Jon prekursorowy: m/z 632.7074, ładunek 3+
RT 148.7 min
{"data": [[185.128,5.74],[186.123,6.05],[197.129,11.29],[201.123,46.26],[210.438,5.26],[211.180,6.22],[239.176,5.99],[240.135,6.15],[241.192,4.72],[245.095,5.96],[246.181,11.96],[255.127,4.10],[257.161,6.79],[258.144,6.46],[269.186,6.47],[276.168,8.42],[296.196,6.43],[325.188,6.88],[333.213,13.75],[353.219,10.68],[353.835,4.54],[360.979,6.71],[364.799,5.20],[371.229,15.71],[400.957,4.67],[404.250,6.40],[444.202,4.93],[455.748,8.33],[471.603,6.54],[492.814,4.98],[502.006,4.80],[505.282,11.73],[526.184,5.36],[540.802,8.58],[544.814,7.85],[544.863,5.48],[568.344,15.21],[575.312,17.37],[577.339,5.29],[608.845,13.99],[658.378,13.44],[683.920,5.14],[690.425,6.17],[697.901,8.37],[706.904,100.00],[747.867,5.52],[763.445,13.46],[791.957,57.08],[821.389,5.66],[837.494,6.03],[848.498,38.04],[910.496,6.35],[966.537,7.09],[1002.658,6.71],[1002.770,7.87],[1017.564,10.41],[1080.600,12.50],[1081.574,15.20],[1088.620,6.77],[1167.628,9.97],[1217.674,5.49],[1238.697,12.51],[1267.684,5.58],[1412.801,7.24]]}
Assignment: SLLGLPVQGRPAGFVASVK, 0.99
PTMs: none; Calculated mass: 1895.0993 Da; Cleavages seen: 10 of 18; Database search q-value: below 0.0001; Species: Chlorobaculum tepidum
Marked peaks:
- 246.181: y2
- 333.213: y3
- 404.250: y4
- 1088.620: y11
- 544.814: y11²⁺
- 608.845: y12²⁺
- 658.378: y13²⁺
- 1412.801: y14
- 706.904: y14²⁺
- 763.445: y15²⁺
- 791.957: y16²⁺
- 848.498: y17²⁺
- 201.123: b2
- 371.229: b4
- 697.901: y14-H2O²⁺
- 296.196: b3-H2O
- 353.219: b4-H2O
- 197.129: int. PV
- 240.135: int. VAS-H2O
- 258.144: int. VAS
- 325.188: int. PVQ

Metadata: Sample source (organism): Chlorobaculum tepidum TLS. Enzyme: trypsin. Precursor fragmentation: HCD.